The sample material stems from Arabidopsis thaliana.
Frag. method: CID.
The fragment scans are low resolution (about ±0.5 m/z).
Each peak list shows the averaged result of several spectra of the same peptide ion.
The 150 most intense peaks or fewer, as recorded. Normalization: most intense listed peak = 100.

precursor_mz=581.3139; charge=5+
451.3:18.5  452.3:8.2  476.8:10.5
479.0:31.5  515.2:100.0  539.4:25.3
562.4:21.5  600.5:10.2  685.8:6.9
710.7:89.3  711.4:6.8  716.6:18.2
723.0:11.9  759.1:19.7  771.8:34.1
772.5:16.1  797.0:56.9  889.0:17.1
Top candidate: [iTRAQ8plex]-FK[iTRAQ8plex]EEDGIDYAAVTVQLPGGER - 90%
Modified residues: an iTRAQ 8-plex tag on the N-terminus and an iTRAQ 8-plex tag on K2 | Elemental formula: C115[13C]14H204N32[15N]2O41 | Matched intensity: 36%
Ion assignments:
515.2,y5
479.0,y9^2
771.8,b8^2
889.0,b10^2